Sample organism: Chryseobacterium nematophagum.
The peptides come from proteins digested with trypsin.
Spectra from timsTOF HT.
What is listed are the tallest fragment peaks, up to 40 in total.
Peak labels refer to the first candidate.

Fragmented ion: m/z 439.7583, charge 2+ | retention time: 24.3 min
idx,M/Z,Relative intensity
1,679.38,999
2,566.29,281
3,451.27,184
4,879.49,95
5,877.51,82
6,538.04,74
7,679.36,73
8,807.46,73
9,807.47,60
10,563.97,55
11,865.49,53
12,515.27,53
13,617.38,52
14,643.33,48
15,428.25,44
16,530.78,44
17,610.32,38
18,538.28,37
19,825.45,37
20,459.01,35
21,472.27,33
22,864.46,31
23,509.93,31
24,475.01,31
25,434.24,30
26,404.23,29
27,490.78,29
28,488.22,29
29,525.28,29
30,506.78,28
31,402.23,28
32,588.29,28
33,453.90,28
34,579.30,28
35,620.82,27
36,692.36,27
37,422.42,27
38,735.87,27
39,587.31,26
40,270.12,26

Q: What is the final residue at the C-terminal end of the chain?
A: Arginine, i.e. R.

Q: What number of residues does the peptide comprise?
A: Peptide length = 7 residues.

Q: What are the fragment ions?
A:
y3: 451.27
y4: 566.29
y5: 679.38
y6: 807.47
y6++: 404.23
b4: 428.25
y3-NH3: 434.24

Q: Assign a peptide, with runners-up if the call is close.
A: {"AKLDLYR": 0.98}

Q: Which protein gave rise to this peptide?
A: SusC/RagA family TonB-linked outer membrane protein (D1632_13015, A0A3M7L928), residues 343 to 349.

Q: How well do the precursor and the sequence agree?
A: The m/z calculates to 439.7584, so the error is -0.1 ppm.